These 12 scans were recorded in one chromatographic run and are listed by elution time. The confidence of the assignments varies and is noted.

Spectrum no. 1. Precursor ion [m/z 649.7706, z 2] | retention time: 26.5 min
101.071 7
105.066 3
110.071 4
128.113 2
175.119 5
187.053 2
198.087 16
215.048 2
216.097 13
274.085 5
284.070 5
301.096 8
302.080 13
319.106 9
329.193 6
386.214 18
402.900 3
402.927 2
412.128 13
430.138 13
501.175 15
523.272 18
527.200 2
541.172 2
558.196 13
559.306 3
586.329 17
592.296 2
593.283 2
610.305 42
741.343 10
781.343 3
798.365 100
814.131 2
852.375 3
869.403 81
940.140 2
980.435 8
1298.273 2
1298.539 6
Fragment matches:
m/z 110.071: imm H
m/z 175.119: y1
m/z 301.096: b3-H2O
m/z 319.106: b3
m/z 329.193: y3
m/z 386.214: y4
m/z 412.128: b4-H2O
m/z 430.138: b4
m/z 501.175: b5
m/z 523.272: y5
m/z 541.172: b6-NH3
m/z 558.196: b6
m/z 592.296: y6-H2O
m/z 593.283: y6-NH3
m/z 610.305: y6
m/z 741.343: y7
m/z 781.343: y8-NH3
m/z 798.365: y8
m/z 852.375: y9-NH3
m/z 869.403: y9
m/z 980.435: y10
m/z 1298.539: precursor
Possible sequences:
1. C[Carbamidomethyl]ASQ[Ammonia-loss]AGMSHGGPR [fair, 75%]

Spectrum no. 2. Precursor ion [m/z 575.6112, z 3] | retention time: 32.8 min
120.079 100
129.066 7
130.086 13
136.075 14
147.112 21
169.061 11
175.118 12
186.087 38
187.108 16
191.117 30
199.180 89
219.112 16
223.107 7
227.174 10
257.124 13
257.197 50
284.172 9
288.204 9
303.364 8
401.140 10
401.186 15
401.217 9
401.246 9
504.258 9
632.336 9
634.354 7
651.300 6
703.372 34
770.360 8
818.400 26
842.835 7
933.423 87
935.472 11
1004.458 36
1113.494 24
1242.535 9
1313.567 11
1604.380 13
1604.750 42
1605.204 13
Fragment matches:
m/z 130.086: y1-NH3
m/z 136.075: imm Y
m/z 147.112: y1
m/z 199.180: a2
m/z 227.174: b2
m/z 257.124: int GQA
m/z 284.172: y2
m/z 770.360: y5
m/z 1113.494: y8
m/z 1242.535: y9
m/z 1313.567: y10
Possible sequences:
1. LIGQAEDVEH[Carbamidomethyl]EYHK [tentative, 40%]
2. LIGQAEDVEHEYH[Carbamidomethyl]K [speculative, 20%]

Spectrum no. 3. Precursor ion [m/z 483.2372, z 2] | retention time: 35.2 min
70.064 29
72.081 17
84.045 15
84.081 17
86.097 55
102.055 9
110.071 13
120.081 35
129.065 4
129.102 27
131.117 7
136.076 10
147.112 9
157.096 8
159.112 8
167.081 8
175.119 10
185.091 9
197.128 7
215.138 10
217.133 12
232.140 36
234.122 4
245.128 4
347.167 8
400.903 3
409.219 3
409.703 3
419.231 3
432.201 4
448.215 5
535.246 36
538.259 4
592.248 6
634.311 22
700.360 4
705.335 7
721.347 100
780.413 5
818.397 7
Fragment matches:
m/z 70.064: imm P
m/z 72.081: imm V
m/z 120.081: imm F
m/z 157.096: int PS-CO
m/z 167.081: int PS-H2O
m/z 175.119: y1
m/z 185.091: int PS
m/z 217.133: a2
m/z 232.140: y2
m/z 245.128: b2
m/z 347.167: y3
m/z 409.703: y8²⁺
m/z 448.215: y4
m/z 535.246: y5
m/z 634.311: y6
m/z 721.347: y7
m/z 818.397: y8
Possible sequences:
1. FPSVSTN[Deamidated]GR [firm, 99%]
Share of listed intensity explained: 60% | Bond coverage: 8 of 8 | Protein match: dolichyl-diphosphooligosaccharide--protein glycotransferase (G4LZ93)

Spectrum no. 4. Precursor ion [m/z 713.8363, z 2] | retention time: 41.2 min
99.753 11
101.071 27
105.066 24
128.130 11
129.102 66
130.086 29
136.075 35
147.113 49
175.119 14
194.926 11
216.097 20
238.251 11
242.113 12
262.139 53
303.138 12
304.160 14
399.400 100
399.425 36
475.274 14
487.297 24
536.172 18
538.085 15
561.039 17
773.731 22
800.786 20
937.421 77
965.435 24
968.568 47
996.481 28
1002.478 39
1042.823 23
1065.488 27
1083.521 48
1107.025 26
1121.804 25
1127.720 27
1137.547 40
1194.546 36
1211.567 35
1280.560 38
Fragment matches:
m/z 101.071: imm Q
m/z 129.102: y1-H2O
m/z 130.086: y1-NH3
m/z 147.113: y1
m/z 216.097: b2
m/z 262.139: y2
m/z 937.421: b8
m/z 996.481: y8
m/z 1083.521: y9
m/z 1194.546: y10-NH3
m/z 1211.567: y10
m/z 1280.560: b11
Possible sequences:
1. SQQSLELEVEDK + a sodium ion in place of a proton (+21.982 Da) (site open) [good, 90%]
Protein match: Mitochondrial-processing peptidase subunit beta (A0A3Q0KC72)

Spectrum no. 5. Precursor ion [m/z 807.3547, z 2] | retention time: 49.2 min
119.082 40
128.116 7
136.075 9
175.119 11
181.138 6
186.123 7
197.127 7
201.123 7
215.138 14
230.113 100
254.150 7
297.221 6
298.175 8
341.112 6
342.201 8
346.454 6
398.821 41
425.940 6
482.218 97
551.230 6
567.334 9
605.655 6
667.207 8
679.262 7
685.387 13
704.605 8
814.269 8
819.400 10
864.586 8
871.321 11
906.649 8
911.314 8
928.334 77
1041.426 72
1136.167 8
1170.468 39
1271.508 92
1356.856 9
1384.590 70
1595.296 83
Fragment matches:
m/z 175.119: y1
m/z 197.127: int IT-H2O
m/z 215.138: int IT
m/z 230.113: b2
m/z 482.218: y3
m/z 871.321: y6
m/z 911.314: y7-NH3
m/z 928.334: y7
m/z 1041.426: y8
m/z 1170.468: y9
m/z 1271.508: y10
m/z 1384.590: y11
Possible sequences:
1. TQITELGNC[Carbamidomethyl]N[Deamidated]FC[Carbamidomethyl]R [good, 95%]
2. TQITELGN[Deamidated]C[Carbamidomethyl]NFC[Carbamidomethyl]R [speculative, 5%]
Share of listed intensity explained: 63% | Bond coverage: 8 of 12 | Protein match: DIF_5 (B8Y6H3)

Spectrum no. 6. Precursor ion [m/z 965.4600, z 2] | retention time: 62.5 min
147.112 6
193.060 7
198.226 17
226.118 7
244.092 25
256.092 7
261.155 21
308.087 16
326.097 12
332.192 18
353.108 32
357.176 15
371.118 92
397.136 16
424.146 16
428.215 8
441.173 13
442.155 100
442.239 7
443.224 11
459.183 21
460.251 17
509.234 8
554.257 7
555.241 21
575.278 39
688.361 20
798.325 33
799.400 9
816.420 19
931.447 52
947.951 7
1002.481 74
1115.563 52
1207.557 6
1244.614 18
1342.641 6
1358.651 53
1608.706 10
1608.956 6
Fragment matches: none made
Possible sequences: unidentified

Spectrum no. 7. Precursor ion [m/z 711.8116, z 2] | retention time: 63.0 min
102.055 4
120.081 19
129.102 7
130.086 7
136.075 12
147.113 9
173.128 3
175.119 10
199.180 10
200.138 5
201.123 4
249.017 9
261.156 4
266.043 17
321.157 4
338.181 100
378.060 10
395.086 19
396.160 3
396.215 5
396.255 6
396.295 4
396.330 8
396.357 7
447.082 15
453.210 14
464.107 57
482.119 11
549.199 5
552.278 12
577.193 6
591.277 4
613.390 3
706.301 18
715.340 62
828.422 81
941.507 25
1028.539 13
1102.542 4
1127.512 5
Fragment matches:
m/z 102.055: imm E
m/z 136.075: imm Y
m/z 173.128: int SI-CO
m/z 175.119: y1
m/z 201.123: int SI
m/z 249.017: b2-NH3
m/z 266.043: b2
m/z 321.157: y2-NH3
m/z 338.181: y2
m/z 378.060: b3-NH3
m/z 395.086: b3
m/z 453.210: y3
m/z 464.107: b4-H2O
m/z 482.119: b4
m/z 552.278: y4
m/z 577.193: b5-H2O
m/z 715.340: y5
m/z 828.422: y6
m/z 941.507: y7
m/z 1028.539: y8
Possible sequences:
1. C[Trioxidation]NESILYVDYR [good, 85%]
Share of listed intensity explained: 76% | Bond coverage: 9 of 10 | Protein match: Pyruvate kinase (A0A3Q0KH21)

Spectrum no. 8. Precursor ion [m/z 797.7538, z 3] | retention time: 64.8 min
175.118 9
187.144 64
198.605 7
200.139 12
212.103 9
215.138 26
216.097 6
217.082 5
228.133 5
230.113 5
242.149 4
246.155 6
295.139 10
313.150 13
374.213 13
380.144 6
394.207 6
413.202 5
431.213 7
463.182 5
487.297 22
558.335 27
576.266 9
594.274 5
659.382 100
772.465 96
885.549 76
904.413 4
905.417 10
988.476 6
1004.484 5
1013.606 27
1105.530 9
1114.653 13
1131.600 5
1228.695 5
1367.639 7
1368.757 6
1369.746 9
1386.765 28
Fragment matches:
m/z 175.118: y1
m/z 187.144: a2
m/z 212.103: int PN
m/z 215.138: b2
m/z 216.097: int NT
m/z 217.082: int TD
m/z 230.113: int TQ
m/z 242.149: int QL
m/z 246.155: y2
m/z 295.139: int PNT-H2O
m/z 313.150: int PNT
m/z 374.213: y3
m/z 380.144: int TDY
m/z 413.202: b4-H2O
m/z 431.213: b4
m/z 487.297: y4
m/z 558.335: y5
m/z 576.266: b5-H2O
m/z 594.274: b5
m/z 659.382: y6
m/z 772.465: y7
m/z 885.549: y8
m/z 1013.606: y9
m/z 1114.653: y10
m/z 1228.695: y11
m/z 1368.757: y13-H2O
m/z 1369.746: y13-NH3
m/z 1386.765: y13
Possible sequences:
1. TITDYPNTVGTNTQLITALQAR [fair, 75%]

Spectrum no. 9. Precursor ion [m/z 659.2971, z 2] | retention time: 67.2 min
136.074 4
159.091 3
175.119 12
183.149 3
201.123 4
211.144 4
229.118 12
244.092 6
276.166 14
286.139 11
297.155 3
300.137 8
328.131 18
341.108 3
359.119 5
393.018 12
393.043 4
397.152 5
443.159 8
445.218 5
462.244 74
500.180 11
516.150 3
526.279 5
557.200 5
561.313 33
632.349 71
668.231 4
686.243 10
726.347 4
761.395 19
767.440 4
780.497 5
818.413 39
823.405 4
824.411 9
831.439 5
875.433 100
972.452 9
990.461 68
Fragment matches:
m/z 159.091: imm W
m/z 175.119: y1
m/z 201.123: int LD-CO
m/z 229.118: int LD
m/z 244.092: int GGE
m/z 276.166: y2
m/z 286.139: int LDG
m/z 300.137: a3
m/z 328.131: b3
m/z 359.119: int DGGE
m/z 443.159: b4
m/z 445.218: y3-NH3
m/z 462.244: y3
m/z 500.180: b5
m/z 557.200: b6
m/z 561.313: y4
m/z 632.349: y5
m/z 668.231: b7-H2O
m/z 686.243: b7
m/z 761.395: y6
m/z 818.413: y7
m/z 875.433: y8
m/z 972.452: y9-H2O
m/z 990.461: y9
Possible sequences:
1. C[Pyro-carbamidomethyl]ALDGGEAVWTR [fair, 70%]

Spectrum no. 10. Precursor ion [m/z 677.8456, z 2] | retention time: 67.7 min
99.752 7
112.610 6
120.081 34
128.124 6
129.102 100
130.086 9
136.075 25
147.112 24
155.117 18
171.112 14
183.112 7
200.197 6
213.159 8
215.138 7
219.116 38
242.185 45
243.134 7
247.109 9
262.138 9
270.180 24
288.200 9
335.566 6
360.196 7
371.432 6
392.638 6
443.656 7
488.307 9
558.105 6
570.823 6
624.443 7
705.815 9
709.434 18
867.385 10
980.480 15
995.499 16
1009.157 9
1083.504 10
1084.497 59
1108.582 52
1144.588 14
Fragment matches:
m/z 129.102: y1-H2O
m/z 130.086: y1-NH3
m/z 147.112: y1
m/z 183.112: b2-CH4SO
m/z 219.116: a2
m/z 247.109: b2
m/z 262.138: y2
m/z 360.196: b3
m/z 488.307: y4
m/z 867.385: b7
m/z 980.480: b8
m/z 995.499: y8
m/z 1108.582: y9
m/z 1144.588: b10-CH4SO
Possible sequences:
1. M[Oxidation]VLELQDLLDK, carrying a sodium ion in place of a proton (+21.982 Da) at an undetermined site [good, 90%]

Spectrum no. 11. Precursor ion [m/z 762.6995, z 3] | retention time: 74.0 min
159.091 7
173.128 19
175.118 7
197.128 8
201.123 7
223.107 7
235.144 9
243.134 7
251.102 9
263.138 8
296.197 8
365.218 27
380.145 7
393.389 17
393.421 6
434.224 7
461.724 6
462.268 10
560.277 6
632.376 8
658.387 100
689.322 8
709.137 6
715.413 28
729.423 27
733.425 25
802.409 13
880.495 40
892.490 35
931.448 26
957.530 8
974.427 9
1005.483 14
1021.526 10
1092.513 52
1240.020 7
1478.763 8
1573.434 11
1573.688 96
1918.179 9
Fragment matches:
m/z 159.091: imm W
m/z 175.118: y1
m/z 235.144: a2
m/z 263.138: b2
m/z 296.197: int PVV
m/z 365.218: y7²⁺
m/z 462.268: y4
m/z 658.387: y6
m/z 729.423: y7
m/z 892.490: y8
m/z 1021.526: y9
Possible sequences:
1. YVLN[Deamidated]GTWDDSLEYAPVVSTR [good, 90%]
Share of listed intensity explained: 34% | Bond coverage: 7 of 19

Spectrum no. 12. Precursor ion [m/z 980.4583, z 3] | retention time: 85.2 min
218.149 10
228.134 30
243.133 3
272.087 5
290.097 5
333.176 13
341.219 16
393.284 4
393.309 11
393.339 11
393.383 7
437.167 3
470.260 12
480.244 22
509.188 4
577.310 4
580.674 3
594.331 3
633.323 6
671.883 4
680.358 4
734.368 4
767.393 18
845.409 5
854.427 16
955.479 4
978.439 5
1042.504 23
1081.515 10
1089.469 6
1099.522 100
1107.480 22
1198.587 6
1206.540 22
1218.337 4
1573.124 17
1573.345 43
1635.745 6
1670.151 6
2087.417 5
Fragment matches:
m/z 218.149: y2
m/z 228.134: b2
m/z 243.133: int LE
m/z 272.087: int SSD-H2O
m/z 290.097: int SSD
m/z 333.176: y3
m/z 341.219: b3
m/z 437.167: int SSDF
m/z 470.260: b4
m/z 480.244: y4
m/z 509.188: int YTED
m/z 633.323: b5
m/z 680.358: y6
m/z 734.368: b6
m/z 767.393: y7
m/z 845.409: b7-H2O
m/z 854.427: y8
m/z 955.479: y9
m/z 978.439: b8
m/z 1042.504: y10
m/z 1081.515: y11-H2O
m/z 1089.469: b9-H2O
m/z 1099.522: y11
m/z 1107.480: b9
m/z 1198.587: y12
m/z 1206.540: b10
Possible sequences:
1. [Carbamidomethyl]-GILEYTEDEVVSSDFVGSTSSSIFDAK [fair, 70%]

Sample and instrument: The sample under study is from Schistosoma mansoni. The protease used was trypsin. Data were collected on Q Exactive HF.